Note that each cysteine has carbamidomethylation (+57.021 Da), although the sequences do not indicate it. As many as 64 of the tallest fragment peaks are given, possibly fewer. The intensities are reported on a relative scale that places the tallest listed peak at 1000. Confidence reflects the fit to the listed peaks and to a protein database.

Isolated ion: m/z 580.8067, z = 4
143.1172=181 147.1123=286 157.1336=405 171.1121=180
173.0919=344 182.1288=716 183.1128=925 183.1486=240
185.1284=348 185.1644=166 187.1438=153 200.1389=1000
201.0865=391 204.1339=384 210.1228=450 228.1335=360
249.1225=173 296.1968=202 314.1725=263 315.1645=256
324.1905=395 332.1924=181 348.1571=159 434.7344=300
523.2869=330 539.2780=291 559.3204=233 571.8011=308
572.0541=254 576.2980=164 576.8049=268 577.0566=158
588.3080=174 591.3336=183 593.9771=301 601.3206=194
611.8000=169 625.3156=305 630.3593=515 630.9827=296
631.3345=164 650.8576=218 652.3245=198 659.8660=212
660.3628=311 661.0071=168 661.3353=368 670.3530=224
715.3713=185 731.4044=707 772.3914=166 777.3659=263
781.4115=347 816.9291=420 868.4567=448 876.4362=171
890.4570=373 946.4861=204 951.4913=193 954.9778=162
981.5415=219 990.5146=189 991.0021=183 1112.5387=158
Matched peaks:
147.1123: y1
204.1339: y2
332.1924: y3
559.3204: y5
630.3593: y6
731.4044: y7
868.4567: y8
434.7344: y8^2
981.5415: y9
591.3336: y11^2
659.8660: y12^2
781.4115: y14^2
816.9291: y15^2
890.4570: y16^2
593.9771: y16^3
954.9778: y17^2
990.5146: y18^2
228.1335: b2
315.1645: y3-NH3
650.8576: y12-H2O^2
715.3713: y13-H2O^2
772.3914: y14-H2O^2
210.1228: b2-H2O
324.1905: b3-NH3
523.2869: b5-H2O
670.3530: b6-H2O
611.8000: b11-H2O^2
661.3353: b12-H2O^2
200.1389: a2
576.2980: p-H2O^4
157.1336: int(IA-CO)
173.0919: int(TA)
185.1284: int(IA)
201.0865: int(AE)
314.1725: int(IAE)
348.1571: int(AEF)
660.3628: y12^2+i
Best match: QVIAEFANEHTVIHTANLQGK
Posterior probability: 99%
Modified residues: none | Chemical formula: C102H162N30O32 | Precursor error: +0.2 ppm | Protein: Cytidine deaminase (B9G79_07005, A0A1Z3N7B8) | Species: Bdellovibrio bacteriovorus | Precursor neutral mass: 2319.198 Da | Order not fixed by the main ion series: Q1-V2, N8-E9, T11-V12, N17-L18

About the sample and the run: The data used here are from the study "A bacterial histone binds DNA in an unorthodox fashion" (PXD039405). Recorded for this sample: organism: Bdellovibrio bacteriovorus; material: cells; extract: whole cell extract; method: Q Exactive, HCD, 120 min gradient. Protease used: trypsin. Fragmentation | HCD.